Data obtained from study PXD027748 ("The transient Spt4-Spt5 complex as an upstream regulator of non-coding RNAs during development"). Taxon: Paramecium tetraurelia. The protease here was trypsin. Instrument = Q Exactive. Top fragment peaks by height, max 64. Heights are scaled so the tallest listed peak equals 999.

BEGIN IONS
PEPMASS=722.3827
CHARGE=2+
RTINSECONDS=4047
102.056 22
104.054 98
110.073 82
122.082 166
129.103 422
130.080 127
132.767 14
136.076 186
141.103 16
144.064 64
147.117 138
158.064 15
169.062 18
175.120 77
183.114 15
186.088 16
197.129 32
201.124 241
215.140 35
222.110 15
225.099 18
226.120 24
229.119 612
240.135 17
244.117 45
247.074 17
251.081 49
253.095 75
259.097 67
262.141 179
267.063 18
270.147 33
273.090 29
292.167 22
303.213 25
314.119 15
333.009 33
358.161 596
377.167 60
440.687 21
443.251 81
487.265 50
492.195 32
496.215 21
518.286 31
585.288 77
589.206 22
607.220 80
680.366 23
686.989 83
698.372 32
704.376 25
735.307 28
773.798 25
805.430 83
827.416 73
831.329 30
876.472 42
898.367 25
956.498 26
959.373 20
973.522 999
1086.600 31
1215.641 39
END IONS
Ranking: {"VEEIPATSVELEK": 0.99}
PTMs: none; Molecular formula: C63H106N14O24; Calculated mass: 1442.7504 Da; Precursor error: +0.3 ppm; Bond coverage: 8 of 12; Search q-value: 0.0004; Source protein: Ribosomal protein S16 (GSPATT00004608001, A0BD97); Location: 147-159; Neutral mass: 1442.751 Da; Order not fixed by the main ion series: V1-E2, E10-K13
Annotation:
518.29	y4
704.38	y6 +SV
805.43	y7 +T
876.47	y8 +A
973.52	y9 +P
487.27	y9^2
1086.60	y10 +I
1215.64	y11 +E
229.12	b2 +VE
358.16	b3 +E
827.42	b8
129.10	y1-H2O
956.50	y9-NH3
201.12	a2
270.15	internal PAT
585.29	internal PATSVE
102.06	immonium E